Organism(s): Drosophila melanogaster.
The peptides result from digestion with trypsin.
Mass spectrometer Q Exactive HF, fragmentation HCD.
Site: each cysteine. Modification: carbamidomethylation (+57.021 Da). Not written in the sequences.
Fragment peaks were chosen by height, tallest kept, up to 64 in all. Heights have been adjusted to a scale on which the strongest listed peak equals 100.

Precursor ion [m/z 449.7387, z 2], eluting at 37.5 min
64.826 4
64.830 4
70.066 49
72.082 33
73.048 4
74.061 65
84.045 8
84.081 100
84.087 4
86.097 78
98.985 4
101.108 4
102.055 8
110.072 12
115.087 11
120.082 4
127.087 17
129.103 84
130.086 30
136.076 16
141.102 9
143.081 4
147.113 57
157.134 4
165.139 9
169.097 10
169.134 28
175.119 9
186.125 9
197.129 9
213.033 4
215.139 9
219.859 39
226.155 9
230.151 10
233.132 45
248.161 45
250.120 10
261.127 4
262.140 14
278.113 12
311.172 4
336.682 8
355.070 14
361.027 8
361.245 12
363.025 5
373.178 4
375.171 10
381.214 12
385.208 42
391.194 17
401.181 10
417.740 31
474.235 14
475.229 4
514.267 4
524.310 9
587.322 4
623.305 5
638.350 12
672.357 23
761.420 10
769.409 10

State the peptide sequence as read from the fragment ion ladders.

The precursor, m/z 449.7387 with charge state 2+, has neutral mass 897.463 Da.

Take water plus a proton (19.018) as the start and read the y series from the C-terminus:
y1 147.113: +128.095 = K
y2 248.161: +101.048 = T
y3 361.245: +113.084 = L/I
y4 524.310: +163.065 = Y
y5 638.350: +114.040 = N
From the last y ion up to MH+: 260.12 = a gap (could be L/I + M(+15.99), or P + Y, in either order)

Start at 1.007 (a proton) and follow the b series from the N-terminus:
b2 261.127: +260.120 = a gap (could be L/I + M(+15.99), or P + Y, in either order)
b3 375.171: +114.044 = N

Putting the steps together: (260.120 Da)NYLTK. This is not a full sequence. Read L as L or I.

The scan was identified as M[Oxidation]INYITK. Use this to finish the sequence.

260.120 = M[Oxidation]I (calculated 260.119)
The peptide's calculated mass is 897.463 Da.

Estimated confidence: 99%
Ion assignments: 147.113 is y1 +K | 248.161 is y2 +T | 361.245 is y3 +I | 524.310 is y4 +Y | 638.350 is y5 +N | 261.127 is b2 +M[Oxidation]I | 375.171 is b3 +N | 129.103 is y1-H2O | 130.086 is y1-NH3 | 230.151 is y2-H2O | 197.129 is b2-CH4SO | 311.172 is b3-CH4SO | 474.235 is b4-CH4SO | 587.322 is b5-CH4SO | 233.132 is a2 | 417.740 is precursor-CH4SO(2+) | 74.061 is imm(T) | 84.081 is imm(K-NH3) | 86.097 is imm(L/I) | 101.108 is imm(K) | 136.076 is imm(Y)